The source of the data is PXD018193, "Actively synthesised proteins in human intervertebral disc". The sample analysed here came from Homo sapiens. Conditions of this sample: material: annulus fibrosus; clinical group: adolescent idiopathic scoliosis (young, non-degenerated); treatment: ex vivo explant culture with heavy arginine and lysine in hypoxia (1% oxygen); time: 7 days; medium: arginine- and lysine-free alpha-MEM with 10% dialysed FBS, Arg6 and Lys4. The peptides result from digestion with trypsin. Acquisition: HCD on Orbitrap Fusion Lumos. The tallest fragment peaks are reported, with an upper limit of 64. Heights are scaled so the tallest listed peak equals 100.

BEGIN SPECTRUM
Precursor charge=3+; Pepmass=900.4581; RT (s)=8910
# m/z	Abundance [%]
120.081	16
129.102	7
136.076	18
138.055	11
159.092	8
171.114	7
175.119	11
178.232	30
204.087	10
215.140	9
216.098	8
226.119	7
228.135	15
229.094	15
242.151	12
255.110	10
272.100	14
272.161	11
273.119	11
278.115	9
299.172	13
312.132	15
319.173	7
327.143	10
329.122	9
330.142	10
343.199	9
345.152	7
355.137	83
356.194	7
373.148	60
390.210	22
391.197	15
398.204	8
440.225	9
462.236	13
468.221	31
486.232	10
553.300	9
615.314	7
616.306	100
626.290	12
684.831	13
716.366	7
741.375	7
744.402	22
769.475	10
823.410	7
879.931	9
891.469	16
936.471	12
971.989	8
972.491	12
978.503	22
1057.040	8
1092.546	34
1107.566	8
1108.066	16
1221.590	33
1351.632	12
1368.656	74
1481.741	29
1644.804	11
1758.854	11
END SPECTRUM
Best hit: (+43.01)-GGNTLTGLALNYIFENSFKPEAGSR (prob. 0.90)
Molecular formula: C119H183N33O39 | Theoretical neutral mass: 2698.3351 Da | Bond coverage: 19 of 24 | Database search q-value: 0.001 | Source protein: Collagen alpha-1(XIV) chain (COL14A1, Q05707) | Observed mass: 2698.352 Da | Order not shown by the fragments: G1-N3, G7-L8, P20-E21, G23-S24
Labelled peaks:
mz,ion
120.081,imm F
136.076,imm Y
171.114,int(GL)
175.119,y1
215.140,int(TL)
216.098,int(NT)
228.135,int(LN)
242.151,int(GLA)
255.110,int(GNT-H2O)
272.100,b3
272.161,int(LTG)
273.119,int(GNT)
278.115,int(NY)
299.172,int(ALN)
319.173,y3
343.199,int(TGLA)
345.152,a4
355.137,b4-H2O
373.148,b4
390.210,y4
391.197,int(LNY)
462.236,int(ALNY)
468.221,b5-H2O
486.232,b5
616.306,y6
626.290,b7-H2O
684.831,y12²⁺
741.375,y13²⁺
744.402,y7
879.931,y15²⁺
891.469,y8
936.471,y16²⁺
971.989,y17²⁺
972.491,y17²⁺ M+1
978.503,y9
1057.040,y19²⁺
1092.546,y10
1107.566,y20²⁺
1108.066,y20²⁺ M+1
1221.590,y11
1351.632,y12-NH3
1368.656,y12
1481.741,y13
1644.804,y14
1758.854,y15